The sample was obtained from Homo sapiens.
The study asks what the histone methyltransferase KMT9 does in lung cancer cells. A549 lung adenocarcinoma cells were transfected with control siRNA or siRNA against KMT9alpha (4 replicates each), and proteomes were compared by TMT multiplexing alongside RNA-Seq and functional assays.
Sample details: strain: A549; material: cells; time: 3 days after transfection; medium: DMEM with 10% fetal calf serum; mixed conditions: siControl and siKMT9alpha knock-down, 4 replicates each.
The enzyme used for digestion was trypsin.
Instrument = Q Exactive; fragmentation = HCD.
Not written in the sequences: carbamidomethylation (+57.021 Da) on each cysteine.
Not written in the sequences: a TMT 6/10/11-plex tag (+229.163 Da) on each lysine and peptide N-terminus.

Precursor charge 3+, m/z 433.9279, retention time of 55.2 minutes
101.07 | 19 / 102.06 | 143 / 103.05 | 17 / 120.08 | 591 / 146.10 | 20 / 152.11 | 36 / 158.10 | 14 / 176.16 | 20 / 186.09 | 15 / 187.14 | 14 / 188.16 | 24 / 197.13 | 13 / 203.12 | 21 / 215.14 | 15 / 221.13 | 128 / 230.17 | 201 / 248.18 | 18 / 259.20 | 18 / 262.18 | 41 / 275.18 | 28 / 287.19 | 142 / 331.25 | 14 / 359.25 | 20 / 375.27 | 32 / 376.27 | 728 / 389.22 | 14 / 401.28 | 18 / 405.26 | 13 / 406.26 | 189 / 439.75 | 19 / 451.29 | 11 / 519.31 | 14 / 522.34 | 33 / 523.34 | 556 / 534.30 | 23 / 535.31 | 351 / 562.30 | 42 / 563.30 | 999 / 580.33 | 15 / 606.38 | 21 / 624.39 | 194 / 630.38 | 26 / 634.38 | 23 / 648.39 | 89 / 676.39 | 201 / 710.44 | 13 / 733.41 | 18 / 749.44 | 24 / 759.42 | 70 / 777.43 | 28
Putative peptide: GFELTFK, probability 0.98
Elemental formula: C57[13C]8H100N10[15N]2O15 | Monoisotopic mass: 1298.7640 Da | Mass error: -1.7 ppm | Intensity explained: 87% | Bonds covered: 5 of 6 | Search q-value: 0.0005 | Protein match: Dolichyl-diphosphooligosaccharide--protein glycosyltransferase 48 kDa subunit (DDOST, P39656) | Position in protein: 71-77 | Protein's organism: Homo sapiens | Measured neutral mass: 1298.762 Da | Residues whose order the peaks leave open: F2-E3
Ions assigned: y1 at 376.27 | y2 at 523.34 | y2^2 at 262.18 | y3 at 624.39 | b1 at 287.19 | b3 at 563.30 | b4 at 676.39 | b5 at 777.43 | y1-NH3 at 359.25 | y3-H2O at 606.38 | b5-H2O at 759.42 | a1 at 259.20 | a2 at 406.26 | a3 at 535.31 | a4 at 648.39 | a5 at 749.44 | int. LT-CO at 187.14 | int. LT-H2O at 197.13 | int. LT at 215.14 | immonium E at 102.06 | immonium F at 120.08 | whole tag at 230.17